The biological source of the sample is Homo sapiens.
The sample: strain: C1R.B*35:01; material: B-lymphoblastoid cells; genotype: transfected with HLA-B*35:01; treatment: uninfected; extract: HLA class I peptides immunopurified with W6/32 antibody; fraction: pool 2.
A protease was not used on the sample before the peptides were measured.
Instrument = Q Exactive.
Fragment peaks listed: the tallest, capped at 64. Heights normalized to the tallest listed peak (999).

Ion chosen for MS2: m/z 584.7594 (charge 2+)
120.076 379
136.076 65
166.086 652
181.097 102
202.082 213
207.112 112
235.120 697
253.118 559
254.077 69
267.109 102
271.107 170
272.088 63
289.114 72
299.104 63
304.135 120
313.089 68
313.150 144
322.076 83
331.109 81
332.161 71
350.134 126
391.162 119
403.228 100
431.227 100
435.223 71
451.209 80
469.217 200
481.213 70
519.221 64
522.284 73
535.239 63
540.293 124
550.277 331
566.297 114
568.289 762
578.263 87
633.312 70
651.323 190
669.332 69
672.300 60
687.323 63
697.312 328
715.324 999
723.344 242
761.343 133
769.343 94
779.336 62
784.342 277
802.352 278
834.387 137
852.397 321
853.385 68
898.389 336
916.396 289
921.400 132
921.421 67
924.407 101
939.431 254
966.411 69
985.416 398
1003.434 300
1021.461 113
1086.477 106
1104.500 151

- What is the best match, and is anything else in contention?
  HPSFVM(+15.99)SNSF
Conf.: 0.99

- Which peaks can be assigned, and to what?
  166.086 y1, 202.082 int SN, 235.120 b2, 253.118 y2, 289.114 int SNS, 304.135 b3-18, 332.161 int PSF, 350.134 y3-17, 431.227 int PSFV, 451.209 b4-18, 469.217 b4, 481.213 int SFVM(+15.99), 540.293 a5, 550.277 b5-18, 568.289 b5, 578.263 int PSFVM(+15.99), 651.323 b6-64, 697.312 b6-18, 715.324 b6, 784.342 b7-18, 802.352 b7, 852.397 b8-64, 898.389 b8-18, 916.396 b8, 939.431 b9-64, 985.416 b9-18, 1003.434 b9
Probably mixed in: M(+15.99)PYLEHESF (2+, m/z 584.76): 519.221 y4, 761.343 y6, 924.407 y7, 1021.461 y8